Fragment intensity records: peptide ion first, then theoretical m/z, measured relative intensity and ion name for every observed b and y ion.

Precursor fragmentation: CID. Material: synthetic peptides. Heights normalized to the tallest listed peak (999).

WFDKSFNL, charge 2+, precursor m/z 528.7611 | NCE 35
246.145 125 y2
289.142 219 b4^2+
334.155 250 b2
393.213 31 y3
449.182 94 b3
463.214 281 b7^2+
480.245 31 y4
577.277 31 b4
608.340 62 y5
723.367 999 y6
811.377 125 b6
870.436 187 y7
925.420 156 b7

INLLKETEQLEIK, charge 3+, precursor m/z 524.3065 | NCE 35
228.134 70 b2
260.197 280 y2
291.702 10 b5^2+
315.695 50 y5^2+
341.218 20 b3
356.224 110 b6^2+
380.216 30 y6^2+
389.239 220 y3
406.747 70 b7^2+
430.740 110 y7^2+
454.302 10 b4
471.269 200 b8^2+
495.261 160 y8^2+
502.324 370 y4
535.298 30 b9^2+
559.309 30 y9^2+
582.397 130 b5
591.840 60 b10^2+
630.382 330 y5
656.361 180 b11^2+
711.440 110 b6
712.903 120 b12^2+
729.414 999 y12^2+
759.425 130 y6
812.488 40 b7
860.472 80 y7
941.530 40 b8
989.515 70 y8

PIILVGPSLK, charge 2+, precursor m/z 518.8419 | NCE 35
211.144 340 b2
260.197 20 y2
324.228 300 b3
357.231 10 y7^2+
413.773 20 y8^2+
437.312 330 b4
444.282 160 y4
470.315 30 y9^2+
501.303 849 y5
536.381 240 b5
593.402 110 b6
600.372 529 y6
690.455 10 b7
713.456 519 y7
777.487 20 b8
826.540 999 y8
890.571 30 b9
939.624 50 y9

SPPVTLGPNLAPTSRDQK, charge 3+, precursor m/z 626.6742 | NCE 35
185.092 10 b2
275.171 20 y2
282.145 10 b3
381.213 20 b4
416.220 20 y7^2+
482.261 20 b5
565.302 260 y10^2+
595.345 50 b6
613.828 50 y11^2+
642.339 180 y12^2+
698.881 50 y13^2+
749.419 160 b8
798.939 80 y15^2+
802.426 70 b16^2+
831.432 40 y7
847.465 999 y16^2+

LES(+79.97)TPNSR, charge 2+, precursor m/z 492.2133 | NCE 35
175.119 40 y1
237.127 20 y4^2+
243.134 430 b2
262.151 40 y2
410.132 120 b3
435.671 60 y7^2+
473.247 999 y4
574.294 200 y5
722.276 10 b6
741.293 549 y6
809.308 10 b7
870.335 60 y7

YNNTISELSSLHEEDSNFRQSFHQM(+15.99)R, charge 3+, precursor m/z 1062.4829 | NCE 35
392.156 10 b3
475.219 60 y7^2+
493.204 40 b4
553.270 10 y8^2+
587.272 30 y4
606.288 40 b5
683.825 10 y10^2+
727.341 280 y11^2+
734.340 20 y5
744.852 20 b13^2+
784.855 50 y12^2+
821.372 20 y6
822.363 20 b7
849.376 80 y13^2+
866.887 10 b15^2+
913.897 90 y14^2+
935.447 30 b8
949.431 50 y7
982.427 250 y15^2+
1022.479 60 b9
1038.969 40 y16^2+
1082.485 130 y17^2+
1126.001 320 y18^2+
1183.038 170 b20^2+
1247.064 120 y20^2+
1290.580 999 y21^2+
1347.122 250 y22^2+
1359.654 20 b12
1366.643 30 y10
1368.618 20 b23^2+
1397.646 40 y23^2+
1453.675 40 y11
1454.668 110 y24^2+
1488.697 20 b13
1617.739 10 b14
1732.766 60 b15

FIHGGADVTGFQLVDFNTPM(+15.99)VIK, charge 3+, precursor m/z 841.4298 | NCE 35
260.197 30 y2
359.265 20 y3
398.219 40 b3
399.201 10 b8^2+
455.240 20 b4
478.235 20 b10^2+
483.260 20 y8^2+
506.301 30 y4
512.262 10 b5
540.773 10 y9^2+
551.769 30 b11^2+
583.299 30 b6
590.308 40 y10^2+
603.353 490 y5
615.799 220 b12^2+
646.850 30 y11^2+
672.341 400 b13^2+
698.326 40 b7
704.401 240 y6
710.879 40 y12^2+
721.875 599 b14^2+
779.388 589 b15^2+
784.413 70 y13^2+
797.394 80 b8
812.924 20 y14^2+
818.444 270 y7
852.923 130 b16^2+
898.442 60 b9
909.944 330 b17^2+
955.463 50 b10
960.468 709 b18^2+
965.512 230 y8
970.495 30 y17^2+
1006.014 10 y18^2+
1063.035 130 y20^2+
1080.539 559 y9
1082.512 200 b20^2+
1102.532 70 b11
1132.046 400 b21^2+
1179.608 779 y10
1188.588 999 b22^2+
1230.590 80 b12
1292.692 60 y11
1343.674 60 b13
1420.750 20 y12
1442.743 20 b14
1557.770 10 b15

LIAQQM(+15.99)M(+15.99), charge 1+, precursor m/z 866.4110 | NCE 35
313.089 220 y2
426.271 50 b4
441.147 430 y3
554.330 260 b5
569.206 290 y4
640.243 999 y5
701.365 569 b6
753.327 30 y6

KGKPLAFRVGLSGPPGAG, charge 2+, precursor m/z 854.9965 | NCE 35
301.151 40 y4
314.219 120 b3
398.203 260 y5
455.225 80 y6
524.355 50 b5
542.257 50 y7
584.372 20 b11^2+
593.322 10 y13^2+
595.393 80 b6
627.888 20 b12^2+
649.864 10 y14^2+
655.341 20 y8
656.398 20 b13^2+
698.391 110 y15^2+
704.925 150 b14^2+
712.362 50 y9
742.461 70 b7
753.451 210 b15^2+
762.438 240 y16^2+
781.962 190 b16^2+
790.949 330 y17^2+
811.431 90 y10
817.480 430 b17^2+
898.562 100 b8
967.532 170 y11
997.631 80 b9
1054.652 50 b10
1114.600 290 y12
1167.736 180 b11
1185.637 220 y13
1254.768 60 b12
1298.722 70 y14
1311.790 200 b13
1395.774 999 y15
1408.842 10 b14
1523.869 10 y16
1580.891 40 y17